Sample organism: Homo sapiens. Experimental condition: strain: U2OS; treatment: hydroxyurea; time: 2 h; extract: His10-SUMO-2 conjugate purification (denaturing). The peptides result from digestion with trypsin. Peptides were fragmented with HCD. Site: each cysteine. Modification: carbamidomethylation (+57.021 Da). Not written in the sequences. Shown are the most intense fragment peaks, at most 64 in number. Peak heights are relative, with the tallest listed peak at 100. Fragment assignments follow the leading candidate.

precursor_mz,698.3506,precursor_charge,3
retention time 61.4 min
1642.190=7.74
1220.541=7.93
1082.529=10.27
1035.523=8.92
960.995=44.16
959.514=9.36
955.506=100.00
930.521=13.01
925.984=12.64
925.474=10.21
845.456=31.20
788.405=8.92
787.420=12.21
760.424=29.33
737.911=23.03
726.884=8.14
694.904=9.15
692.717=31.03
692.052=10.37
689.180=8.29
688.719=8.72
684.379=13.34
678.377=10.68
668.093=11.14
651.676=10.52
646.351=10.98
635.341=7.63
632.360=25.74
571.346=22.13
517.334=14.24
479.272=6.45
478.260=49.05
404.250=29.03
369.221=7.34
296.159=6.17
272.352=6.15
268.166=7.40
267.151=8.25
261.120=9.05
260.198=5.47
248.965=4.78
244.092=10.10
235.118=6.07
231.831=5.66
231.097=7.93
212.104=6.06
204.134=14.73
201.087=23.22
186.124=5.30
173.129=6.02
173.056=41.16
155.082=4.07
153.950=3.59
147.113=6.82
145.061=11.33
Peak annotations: 147.113 is y1 +K; 204.134 is y2 +G; 404.250 is y4 +SI; 517.334 is y5 +I; 632.360 is y6 +D; 760.424 is y7 +Q; 930.521 is y9 +GL; 737.911 is y14²⁺; 845.456 is y16²⁺ +SQ; 925.474 is y17²⁺ +C; 960.995 is y18²⁺ +A; 173.056 is b1 +[Carbamyl]-E; 244.092 is b2 +A; 1220.541 is b11; 186.124 is y2-H2O; 145.061 is a1
Top candidate: [Carbamyl]-EACSQSSRLTGLQDISIGK
Estimated probability: 0.99
Close rivals: none in contention
Formula: C84H145N27O33S; Monoisotopic mass: 2092.0219 Da; Explained intensity: 39%; Backbone bonds with an ion: 12 of 18; Precursor neutral mass: 2092.030 Da